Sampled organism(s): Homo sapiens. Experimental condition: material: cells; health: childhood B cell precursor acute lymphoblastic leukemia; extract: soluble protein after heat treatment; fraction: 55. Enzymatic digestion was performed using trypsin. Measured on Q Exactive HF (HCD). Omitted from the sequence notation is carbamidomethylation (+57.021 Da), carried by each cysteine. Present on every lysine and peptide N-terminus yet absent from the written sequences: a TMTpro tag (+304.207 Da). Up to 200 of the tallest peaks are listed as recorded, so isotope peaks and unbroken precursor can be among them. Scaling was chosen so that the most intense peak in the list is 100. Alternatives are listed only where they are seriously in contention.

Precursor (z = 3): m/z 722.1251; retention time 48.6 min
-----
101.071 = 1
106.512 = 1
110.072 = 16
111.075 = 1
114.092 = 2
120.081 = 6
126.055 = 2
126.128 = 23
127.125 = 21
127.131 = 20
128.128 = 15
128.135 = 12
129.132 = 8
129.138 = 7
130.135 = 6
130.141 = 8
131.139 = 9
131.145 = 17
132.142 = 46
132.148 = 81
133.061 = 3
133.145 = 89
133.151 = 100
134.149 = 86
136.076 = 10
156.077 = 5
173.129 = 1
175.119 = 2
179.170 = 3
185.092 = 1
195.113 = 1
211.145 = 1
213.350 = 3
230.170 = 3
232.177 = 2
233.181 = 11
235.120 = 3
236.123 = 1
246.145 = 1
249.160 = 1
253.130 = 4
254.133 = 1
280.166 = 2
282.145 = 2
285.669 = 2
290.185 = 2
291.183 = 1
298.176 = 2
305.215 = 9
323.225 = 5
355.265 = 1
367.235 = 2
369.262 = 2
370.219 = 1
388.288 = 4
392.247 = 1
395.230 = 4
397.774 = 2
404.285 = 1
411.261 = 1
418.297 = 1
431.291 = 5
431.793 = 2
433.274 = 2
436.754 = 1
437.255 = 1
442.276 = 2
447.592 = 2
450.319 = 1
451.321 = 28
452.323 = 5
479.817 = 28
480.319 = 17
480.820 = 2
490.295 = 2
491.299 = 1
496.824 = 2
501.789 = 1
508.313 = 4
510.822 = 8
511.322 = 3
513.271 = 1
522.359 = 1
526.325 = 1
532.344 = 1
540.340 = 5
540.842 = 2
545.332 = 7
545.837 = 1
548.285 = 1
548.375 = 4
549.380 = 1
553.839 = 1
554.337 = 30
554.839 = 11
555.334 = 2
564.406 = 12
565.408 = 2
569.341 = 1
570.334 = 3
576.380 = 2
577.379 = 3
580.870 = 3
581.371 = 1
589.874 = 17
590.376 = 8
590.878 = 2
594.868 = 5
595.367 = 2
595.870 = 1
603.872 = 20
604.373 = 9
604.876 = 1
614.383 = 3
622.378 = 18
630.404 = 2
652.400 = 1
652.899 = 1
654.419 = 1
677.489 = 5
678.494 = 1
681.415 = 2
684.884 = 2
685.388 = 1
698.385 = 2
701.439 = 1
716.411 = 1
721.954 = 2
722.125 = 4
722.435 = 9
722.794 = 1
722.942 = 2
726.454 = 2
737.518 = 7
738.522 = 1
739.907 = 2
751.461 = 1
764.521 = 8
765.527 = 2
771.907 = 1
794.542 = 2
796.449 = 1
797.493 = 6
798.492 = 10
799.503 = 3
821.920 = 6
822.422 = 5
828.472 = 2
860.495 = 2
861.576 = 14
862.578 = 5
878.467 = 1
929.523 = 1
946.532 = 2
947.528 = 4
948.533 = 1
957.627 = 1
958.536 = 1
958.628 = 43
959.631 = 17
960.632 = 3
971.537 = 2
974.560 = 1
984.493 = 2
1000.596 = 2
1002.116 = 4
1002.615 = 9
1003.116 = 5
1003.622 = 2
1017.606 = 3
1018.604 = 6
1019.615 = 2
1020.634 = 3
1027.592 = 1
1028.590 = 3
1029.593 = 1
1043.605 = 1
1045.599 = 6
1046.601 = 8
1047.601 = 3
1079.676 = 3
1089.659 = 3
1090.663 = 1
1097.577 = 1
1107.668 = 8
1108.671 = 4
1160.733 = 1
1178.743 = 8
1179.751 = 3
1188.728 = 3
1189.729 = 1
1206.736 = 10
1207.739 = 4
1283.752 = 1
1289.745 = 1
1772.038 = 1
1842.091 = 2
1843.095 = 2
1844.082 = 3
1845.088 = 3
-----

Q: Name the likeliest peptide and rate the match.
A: KGPESVPPSLLK (99%)

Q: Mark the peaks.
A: 451.321 -> y1 | 564.406 -> y2 | 677.489 -> y3 | 764.521 -> y4 | 861.576 -> y5 | 431.291 -> y5 2+ | 958.628 -> y6 | 479.817 -> y6 2+ | 737.518 -> b1 | 369.262 -> b1 2+ | 794.542 -> b2 | 397.774 -> b2 2+ | 1020.634 -> b4 | 510.822 -> b4 2+ | 1107.668 -> b5 | 554.337 -> b5 2+ | 1206.736 -> b6 | 603.872 -> b6 2+ | 652.400 -> b7 2+ | 1002.615 -> b4-H2O | 1089.659 -> b5-H2O | 545.332 -> b5-H2O 2+ | 1188.728 -> b6-H2O | 594.868 -> b6-H2O 2+ | 1079.676 -> a5 | 1178.743 -> a6 | 722.125 -> p 3+ | 185.092 -> PS internal | 195.113 -> PP internal | 280.166 -> PSL-H2O internal | 282.145 -> PPS internal | 298.176 -> PSL internal | 395.230 -> PPSL internal | 411.261 -> PSLL internal | 508.313 -> PPSLL internal | 305.215 -> intact tag | 126.128 -> reporter ion | 127.125 -> reporter ion | 127.131 -> reporter ion | 128.128 -> reporter ion | 128.135 -> reporter ion | 129.132 -> reporter ion | 129.138 -> reporter ion | 130.135 -> reporter ion | 130.141 -> reporter ion | 131.139 -> reporter ion | 131.145 -> reporter ion | 132.142 -> reporter ion | 132.148 -> reporter ion | 133.145 -> reporter ion | 133.151 -> reporter ion | 134.149 -> reporter ion | 431.793 -> y5 2+ isotope | 452.323 -> y1 isotope | 480.319 -> y6 2+ isotope | 480.820 -> y6 2+ 2nd isotope | 511.322 -> b4 2+ isotope | 545.837 -> b5-H2O 2+ isotope | 554.839 -> b5 2+ isotope | 565.408 -> y2 isotope | 595.367 -> b6-H2O 2+ isotope | 595.870 -> b6-H2O 2+ 2nd isotope | 604.373 -> b6 2+ isotope | 604.876 -> b6 2+ 2nd isotope | 652.899 -> b7 2+ isotope | 678.494 -> y3 isotope | 738.522 -> b1 isotope | 765.527 -> y4 isotope | 862.578 -> y5 isotope | 959.631 -> y6 isotope | 960.632 -> y6 2nd isotope | 1003.622 -> b4-H2O isotope | 1090.663 -> b5-H2O isotope | 1108.671 -> b5 isotope | 1179.751 -> a6 isotope | 1189.729 -> b6-H2O isotope | 1207.739 -> b6 isotope

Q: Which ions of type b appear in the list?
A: b1, b2, b4, b5, b6 and b7.

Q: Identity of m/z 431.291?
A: The annotation at m/z 431.291 is y5 2+, which stands for the last 5 residues (PSLLK), charge 2+.

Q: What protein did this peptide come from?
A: Focadhesin (FOCAD, Q5VW36), residues 1377 to 1388.